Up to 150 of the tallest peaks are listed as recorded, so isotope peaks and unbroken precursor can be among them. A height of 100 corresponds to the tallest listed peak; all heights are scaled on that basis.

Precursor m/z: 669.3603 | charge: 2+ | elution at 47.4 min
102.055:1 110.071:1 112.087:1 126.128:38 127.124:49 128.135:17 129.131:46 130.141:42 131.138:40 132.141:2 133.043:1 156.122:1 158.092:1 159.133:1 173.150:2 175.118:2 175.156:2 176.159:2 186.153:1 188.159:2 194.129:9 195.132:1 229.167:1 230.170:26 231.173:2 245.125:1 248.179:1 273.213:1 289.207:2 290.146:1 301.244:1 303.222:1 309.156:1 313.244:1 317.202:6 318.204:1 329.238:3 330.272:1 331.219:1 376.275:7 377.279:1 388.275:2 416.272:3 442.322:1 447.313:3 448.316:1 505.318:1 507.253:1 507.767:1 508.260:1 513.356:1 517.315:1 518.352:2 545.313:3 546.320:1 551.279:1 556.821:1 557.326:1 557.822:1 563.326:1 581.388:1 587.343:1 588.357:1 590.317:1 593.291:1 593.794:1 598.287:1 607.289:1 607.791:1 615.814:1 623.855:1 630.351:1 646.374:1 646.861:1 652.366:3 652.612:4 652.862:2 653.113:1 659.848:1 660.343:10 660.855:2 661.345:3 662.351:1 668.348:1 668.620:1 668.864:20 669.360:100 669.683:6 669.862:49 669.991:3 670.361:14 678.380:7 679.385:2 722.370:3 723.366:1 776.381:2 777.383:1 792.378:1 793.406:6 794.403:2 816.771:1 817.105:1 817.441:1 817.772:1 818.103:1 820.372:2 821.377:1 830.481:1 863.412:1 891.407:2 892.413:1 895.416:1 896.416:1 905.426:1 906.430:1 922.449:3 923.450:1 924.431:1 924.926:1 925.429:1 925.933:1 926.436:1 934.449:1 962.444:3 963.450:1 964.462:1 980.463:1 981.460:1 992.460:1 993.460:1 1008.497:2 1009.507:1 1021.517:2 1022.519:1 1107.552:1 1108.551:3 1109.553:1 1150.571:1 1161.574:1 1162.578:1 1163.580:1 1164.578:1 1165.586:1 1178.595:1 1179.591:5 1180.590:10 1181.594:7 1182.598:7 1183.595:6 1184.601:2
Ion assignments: 376.275 [y1]; 447.313 [y2]; 518.352 [y3]; 678.380 [y4]; 793.406 [y5]; 922.449 [y6]; 1021.517 [y7]; 317.202 [b1]; 416.272 [b2]; 545.313 [b3]; 660.343 [b4]; 820.372 [b5]; 891.407 [b6]; 962.444 [b7]; 776.381 [y5-NH3]; 905.426 [y6-NH3]; 289.207 [a1]; 388.275 [a2]; 517.315 [a3]; 792.378 [a5]; 863.412 [a6]; 934.449 [a7]; 669.360 [precursor(2+)]; 102.055 [imm. E]; 133.043 [imm. C(cam)]; 230.170 [cleaved tag]; 126.128 [reporter]; 127.124 [reporter]; 128.135 [reporter]; 129.131 [reporter]; 130.141 [reporter]; 131.138 [reporter]; 132.141 [reporter isotope]; 231.173 [cleaved tag isotope]; 318.204 [b1 isotope]; 377.279 [y1 isotope]; 448.316 [y2 isotope]; 546.320 [b3 isotope]; 661.345 [b4 isotope]; 662.351 [b4 2nd isotope]; 669.862 [precursor(2+) isotope]; 670.361 [precursor(2+) 2nd isotope]; 679.385 [y4 isotope]; 777.383 [y5-NH3 isotope]; 794.403 [y5 isotope]; 821.377 [b5 isotope]; 892.413 [b6 isotope]; 906.430 [y6-NH3 isotope]; 923.450 [y6 isotope]; 963.450 [b7 isotope]; 1022.519 [y7 isotope]
Best candidate: [TMT6plex]-SVEDC[Carbamidomethyl]AAK[TMT6plex]
ID confidence: very high
PTMs: a TMT 6/10/11-plex tag on the N-terminus, carbamidomethylation on C5 and a TMT 6/10/11-plex tag on K8 | Theoretical neutral mass: 1336.7062 Da | Precursor error: -0.1 ppm | Matched intensity: 76% | Bond coverage: 7 of 7 | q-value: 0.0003 | From protein: Plasminogen (PLG, P06868) | Position in protein: 52-59 | Observed mass: 1336.706 Da | Stretches of unproven order: none

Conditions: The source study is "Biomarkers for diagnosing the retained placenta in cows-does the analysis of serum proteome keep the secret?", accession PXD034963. The sample material stems from Bos taurus. Conditions of this sample: material: serum; time: 12-24 h after calving; mixed groups: retained placenta and physiologic puerperium samples plus pooled internal standard. Digestion: trypsin. The measurements were made on Q Exactive.